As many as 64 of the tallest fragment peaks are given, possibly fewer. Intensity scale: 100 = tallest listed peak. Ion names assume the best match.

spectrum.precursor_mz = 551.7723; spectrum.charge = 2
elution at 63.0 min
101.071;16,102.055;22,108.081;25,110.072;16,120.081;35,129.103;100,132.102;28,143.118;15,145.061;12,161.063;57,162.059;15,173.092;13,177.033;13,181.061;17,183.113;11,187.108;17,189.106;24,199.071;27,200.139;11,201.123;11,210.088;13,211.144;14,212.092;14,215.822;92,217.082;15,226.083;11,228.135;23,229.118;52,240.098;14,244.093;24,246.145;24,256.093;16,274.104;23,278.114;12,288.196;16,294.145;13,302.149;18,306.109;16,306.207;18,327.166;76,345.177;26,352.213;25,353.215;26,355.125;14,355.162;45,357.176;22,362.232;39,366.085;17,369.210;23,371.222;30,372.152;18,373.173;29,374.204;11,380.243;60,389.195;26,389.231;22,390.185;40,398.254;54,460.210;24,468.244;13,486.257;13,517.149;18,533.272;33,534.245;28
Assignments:
101.071 imm Q
102.055 a1
132.102 y1
199.071 b2-H2O
217.082 b2
228.135 y2-H2O
229.118 y2-NH3
246.145 y2
256.093 b3-H2O
274.104 b3
345.177 a4
355.162 b4-H2O
357.176 y3-NH3
372.152 int NEQ
373.173 b4
374.204 y3
468.244 b5-H2O
486.257 b5
Best match: ESGVINEQNL
Probability correct: 0.50
Alternatives: ESGVINEQNI (confidence 0.50)

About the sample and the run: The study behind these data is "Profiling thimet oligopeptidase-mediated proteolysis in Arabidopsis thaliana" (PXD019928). Organism(s): Arabidopsis thaliana. Digested with trypsin. Instrument = Q Exactive HF-X.